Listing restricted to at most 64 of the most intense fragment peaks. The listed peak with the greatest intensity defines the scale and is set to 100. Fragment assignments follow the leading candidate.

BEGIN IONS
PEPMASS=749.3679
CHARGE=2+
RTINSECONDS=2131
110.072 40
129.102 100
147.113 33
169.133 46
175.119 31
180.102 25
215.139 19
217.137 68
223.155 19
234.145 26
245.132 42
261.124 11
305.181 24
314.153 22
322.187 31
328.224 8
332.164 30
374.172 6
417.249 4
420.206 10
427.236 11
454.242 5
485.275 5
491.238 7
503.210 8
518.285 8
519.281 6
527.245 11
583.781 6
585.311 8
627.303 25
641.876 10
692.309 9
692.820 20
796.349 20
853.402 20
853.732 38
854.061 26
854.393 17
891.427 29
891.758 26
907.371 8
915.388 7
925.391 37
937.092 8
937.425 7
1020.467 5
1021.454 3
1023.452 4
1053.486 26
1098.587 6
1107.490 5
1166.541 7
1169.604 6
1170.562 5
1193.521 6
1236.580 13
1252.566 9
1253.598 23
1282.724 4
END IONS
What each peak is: 129.102 y1-H2O, 217.137 a2, 245.132 b2, 925.391 y9, 147.113 y1, 332.164 b3, 234.145 y2, 1053.486 y10, 627.303 y12^2+, 305.181 y3, 1253.598 y12, 314.153 b3-H2O, 692.820 y13^2+, 796.349 y8, 1236.580 y12-NH3, 427.236 b4-H2O, 527.245 y10^2+, 420.206 y4, 907.371 y9-H2O, 491.238 y5, 583.781 y11^2+
Top candidate: LMSLKESSMADASK (almost certain, 99%)
Modified residues: none
Calculated monoisotopic mass: 1496.7215 Da
Error: -0.1 ppm
Share of listed intensity explained: 51%
Bonds covered: 11 of 13
Source protein: Paired amphipathic helix protein Sin3a (Sin3a, Q60520)
Location: 445-458
Observed mass: 1496.721 Da
Order taken from the database: S7-M9

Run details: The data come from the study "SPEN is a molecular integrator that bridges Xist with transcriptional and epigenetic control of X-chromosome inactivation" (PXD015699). organism=Mus musculus. Experimental condition: material: nuclear extract; extract: GFP-trap immunoprecipitate. For digestion, trypsin was used. Fragmentation: HCD; instrument: Q Exactive HF-X.